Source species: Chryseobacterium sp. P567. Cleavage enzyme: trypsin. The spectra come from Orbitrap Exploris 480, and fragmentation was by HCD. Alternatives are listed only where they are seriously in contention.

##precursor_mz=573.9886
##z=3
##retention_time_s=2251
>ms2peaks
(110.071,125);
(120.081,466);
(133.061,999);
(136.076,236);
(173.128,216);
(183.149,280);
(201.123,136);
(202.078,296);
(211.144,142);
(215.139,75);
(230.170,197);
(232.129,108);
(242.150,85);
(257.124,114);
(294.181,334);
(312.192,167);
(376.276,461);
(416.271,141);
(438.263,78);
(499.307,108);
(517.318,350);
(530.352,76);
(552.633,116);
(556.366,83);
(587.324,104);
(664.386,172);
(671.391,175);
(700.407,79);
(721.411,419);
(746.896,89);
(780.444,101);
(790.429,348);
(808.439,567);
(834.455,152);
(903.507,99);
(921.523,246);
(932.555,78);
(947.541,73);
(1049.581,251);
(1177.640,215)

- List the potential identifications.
  (tmt)-SVTFGSLQQPITVN
Confidence: 0.99
Lower-ranked matches: none in contention

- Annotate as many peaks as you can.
    133.061 y1
  808.439 b6
  120.081 Imm-F
  721.411 b5
  517.318 b3
  790.429 b6-18
  294.181 internal PIT-18
  183.149 internal PI-28
  1049.581 b8
  921.523 b7
  173.128 internal VT-28
  1177.640 b9
  230.170 cleaved tag
  664.386 b4
  312.192 internal PIT
  211.144 internal PI
  416.271 b2
  201.123 internal VT
  257.124 internal QQ
  499.307 b3-18
  232.129 y2
  780.444 a6
  903.507 b7-18
  242.150 internal LQ
  215.139 internal IT

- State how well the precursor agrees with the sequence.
  Referenced to the computed m/z of 573.9875, the error is +2.0 ppm.